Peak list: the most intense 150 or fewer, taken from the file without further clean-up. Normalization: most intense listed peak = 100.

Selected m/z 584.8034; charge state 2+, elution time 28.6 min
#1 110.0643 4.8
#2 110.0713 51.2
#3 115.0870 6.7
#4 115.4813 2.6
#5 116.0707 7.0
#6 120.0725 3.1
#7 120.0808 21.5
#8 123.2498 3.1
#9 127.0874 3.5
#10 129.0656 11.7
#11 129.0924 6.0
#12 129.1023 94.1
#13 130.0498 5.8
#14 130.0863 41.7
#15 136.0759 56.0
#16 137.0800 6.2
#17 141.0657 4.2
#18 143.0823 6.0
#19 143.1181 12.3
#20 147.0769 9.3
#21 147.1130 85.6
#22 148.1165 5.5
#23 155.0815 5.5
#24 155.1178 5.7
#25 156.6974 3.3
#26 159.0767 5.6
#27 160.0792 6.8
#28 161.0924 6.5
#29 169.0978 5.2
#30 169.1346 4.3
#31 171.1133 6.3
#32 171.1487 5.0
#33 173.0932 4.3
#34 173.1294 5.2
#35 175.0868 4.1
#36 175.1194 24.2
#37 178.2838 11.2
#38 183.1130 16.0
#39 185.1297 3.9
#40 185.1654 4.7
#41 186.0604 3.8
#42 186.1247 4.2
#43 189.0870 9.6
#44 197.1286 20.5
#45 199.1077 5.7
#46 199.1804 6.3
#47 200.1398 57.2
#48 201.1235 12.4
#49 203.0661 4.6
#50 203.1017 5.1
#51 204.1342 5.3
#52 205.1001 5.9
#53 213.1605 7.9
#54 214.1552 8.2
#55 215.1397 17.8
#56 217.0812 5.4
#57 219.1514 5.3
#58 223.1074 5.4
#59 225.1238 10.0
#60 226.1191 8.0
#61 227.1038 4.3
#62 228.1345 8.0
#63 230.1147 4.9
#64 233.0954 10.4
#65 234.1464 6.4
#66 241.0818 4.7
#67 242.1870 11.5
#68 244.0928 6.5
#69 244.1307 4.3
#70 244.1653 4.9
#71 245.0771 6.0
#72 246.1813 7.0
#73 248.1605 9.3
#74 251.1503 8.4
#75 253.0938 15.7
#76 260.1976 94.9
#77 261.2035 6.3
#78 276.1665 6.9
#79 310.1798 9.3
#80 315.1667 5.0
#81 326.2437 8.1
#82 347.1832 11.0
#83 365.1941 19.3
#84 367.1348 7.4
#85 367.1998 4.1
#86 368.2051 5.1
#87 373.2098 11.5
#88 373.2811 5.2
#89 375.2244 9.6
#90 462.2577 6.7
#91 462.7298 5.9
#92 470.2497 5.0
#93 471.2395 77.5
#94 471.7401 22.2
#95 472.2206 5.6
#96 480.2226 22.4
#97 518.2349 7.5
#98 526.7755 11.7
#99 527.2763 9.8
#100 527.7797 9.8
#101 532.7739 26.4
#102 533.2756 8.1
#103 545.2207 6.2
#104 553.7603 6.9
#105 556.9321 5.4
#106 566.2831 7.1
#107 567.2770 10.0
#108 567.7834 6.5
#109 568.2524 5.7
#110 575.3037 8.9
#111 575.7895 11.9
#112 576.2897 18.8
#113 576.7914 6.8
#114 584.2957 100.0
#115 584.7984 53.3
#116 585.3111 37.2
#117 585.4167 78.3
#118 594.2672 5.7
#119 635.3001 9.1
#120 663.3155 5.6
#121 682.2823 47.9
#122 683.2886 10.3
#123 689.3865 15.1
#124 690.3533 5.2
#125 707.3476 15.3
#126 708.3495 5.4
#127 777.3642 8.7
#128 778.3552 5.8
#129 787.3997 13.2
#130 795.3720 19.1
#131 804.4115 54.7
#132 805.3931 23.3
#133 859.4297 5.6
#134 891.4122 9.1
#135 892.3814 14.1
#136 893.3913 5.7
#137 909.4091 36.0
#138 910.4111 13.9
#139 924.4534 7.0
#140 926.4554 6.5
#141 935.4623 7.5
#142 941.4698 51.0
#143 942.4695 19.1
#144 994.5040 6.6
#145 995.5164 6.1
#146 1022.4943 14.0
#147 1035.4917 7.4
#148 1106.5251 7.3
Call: NLHDNLSDLK (secure)
Modified residues: none | Chemical formula: C49H81N15O18 | Mass error: +3.3 ppm | Intensity explained: 46% | Bonds covered: 8 of 9 | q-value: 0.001
Annotation: imm. H (110.0713), y1-H2O (129.1023), y1-NH3 (130.0863), y1 (147.1130), y1 isotope (148.1165), internal-LS-CO (173.1294), internal-LS-H2O (183.1130), a2 (200.1398), internal-LS (201.1235), internal-SD (203.0661), b2 (228.1345), y2-H2O (242.1870), internal-LH (251.1503), internal-HD (253.0938), y2 (260.1976), y2 isotope (261.2035), internal-NLS (315.1667), b3-H2O (347.1832), b3 (365.1941), internal-HDN (367.1348), y3 (375.2244), y4 (462.2577), y8-NH3 2+ (462.7298), y8 2+ (471.2395), y8 2+ isotope (471.7401), b4 (480.2226), p-NH3 2+ (576.2897), p-NH3 2+ isotope (576.7914), b5 (594.2672), y6 (689.3865), b6 (707.3476), b6 isotope (708.3495), y7 (804.4115), b8-NH3 (892.3814), b8-NH3 isotope (893.3913), b8 (909.4091), b8 isotope (910.4111), y8-NH3 (924.4534), y8 (941.4698), y8 isotope (942.4695), a9 (994.5040), b9 (1022.4943)

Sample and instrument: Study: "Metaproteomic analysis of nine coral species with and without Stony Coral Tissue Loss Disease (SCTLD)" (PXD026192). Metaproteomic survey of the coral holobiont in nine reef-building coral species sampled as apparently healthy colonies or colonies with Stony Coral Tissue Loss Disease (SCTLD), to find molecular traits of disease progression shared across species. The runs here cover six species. Sample details: organism: Pseudodiploria clivosa; material: coral nubbin (tissue with skeleton). Digestion enzyme: trypsin. Recorded on Orbitrap Fusion Lumos.